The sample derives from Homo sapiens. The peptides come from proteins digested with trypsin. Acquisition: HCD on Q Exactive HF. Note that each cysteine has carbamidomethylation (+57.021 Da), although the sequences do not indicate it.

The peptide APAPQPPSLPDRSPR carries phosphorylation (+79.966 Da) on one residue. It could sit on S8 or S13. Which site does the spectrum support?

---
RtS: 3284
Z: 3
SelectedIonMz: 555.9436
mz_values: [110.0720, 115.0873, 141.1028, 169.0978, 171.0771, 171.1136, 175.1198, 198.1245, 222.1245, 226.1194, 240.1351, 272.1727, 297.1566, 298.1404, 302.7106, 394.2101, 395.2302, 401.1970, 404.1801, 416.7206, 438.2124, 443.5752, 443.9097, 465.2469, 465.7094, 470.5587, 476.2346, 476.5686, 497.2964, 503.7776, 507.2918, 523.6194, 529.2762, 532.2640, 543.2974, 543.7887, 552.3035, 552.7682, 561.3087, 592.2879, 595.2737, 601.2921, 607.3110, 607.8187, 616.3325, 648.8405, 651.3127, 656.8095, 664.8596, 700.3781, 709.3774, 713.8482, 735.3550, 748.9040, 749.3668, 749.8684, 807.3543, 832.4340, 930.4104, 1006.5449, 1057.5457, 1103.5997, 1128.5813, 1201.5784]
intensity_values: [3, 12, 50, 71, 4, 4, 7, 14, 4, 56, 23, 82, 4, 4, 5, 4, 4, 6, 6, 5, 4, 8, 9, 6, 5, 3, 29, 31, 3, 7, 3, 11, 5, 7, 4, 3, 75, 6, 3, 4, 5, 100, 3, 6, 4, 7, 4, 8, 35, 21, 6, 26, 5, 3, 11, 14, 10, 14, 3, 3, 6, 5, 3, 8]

The modified residue is S13: APAPQPPSLPDRS[+79.9663]PR. y6^2 at 404.1801, y4 at 595.2737 and y6 at 807.3543 can be matched with the modification on S13, but not with it on S8.

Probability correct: 99%
Identified fragments:
141.1028 a2
169.0978 b2
175.1198 y1
198.1245 int. PQ-28
222.1245 b3-18
226.1194 int. PQ
240.1351 b3
272.1727 y2
297.1566 int. APQ
298.1404 y4^2
394.2101 int. PAPQ
395.2302 int. PPSL
404.1801 y6^2
465.2469 b5
476.2346 y12^3
476.5686 y12^3+i
497.2964 y4-98
503.7776 y9-98^2
532.2640 y14^3
552.3035 y10-98^2
552.7682 y9^2
592.2879 y10-18^2
595.2737 y4
601.2921 y10^2
607.3110 int. PPSLPD
616.3325 y11-98^2
648.8405 b13-98^2
656.8095 y11-17^2
664.8596 y12-98^2
700.3781 y13-98^2
709.3774 y6-98
713.8482 y12^2
748.9040 y14-98^2
749.3668 y13^2
749.8684 y13^2+i
807.3543 y6
1006.5449 y9-98
1103.5997 y10-98
1201.5784 y10